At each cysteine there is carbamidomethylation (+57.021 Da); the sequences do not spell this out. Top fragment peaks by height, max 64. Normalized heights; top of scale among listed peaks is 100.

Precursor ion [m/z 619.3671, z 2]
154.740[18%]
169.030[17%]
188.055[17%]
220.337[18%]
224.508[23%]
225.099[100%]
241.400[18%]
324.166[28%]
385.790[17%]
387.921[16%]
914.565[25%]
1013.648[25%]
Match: SHVALIVNVASK
ID confidence: 60%
Could also be: none of these (confidence 40%)
Fragment assignments:
154.740[18%] = n/a
169.030[17%] = n/a
188.055[17%] = n/a
220.337[18%] = n/a
224.508[23%] = n/a
225.099[100%] = b2
241.400[18%] = n/a
324.166[28%] = b3
385.790[17%] = n/a
387.921[16%] = n/a
914.565[25%] = y9
1013.648[25%] = y10

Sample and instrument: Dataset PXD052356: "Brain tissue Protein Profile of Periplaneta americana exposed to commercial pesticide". This sample is of Periplaneta americana origin. Recorded for this sample: material: brain tissue; treatment: commercial pesticide (Laxman Rekha). Cleavage enzyme: trypsin. Run on Q Exactive, fragmented with HCD.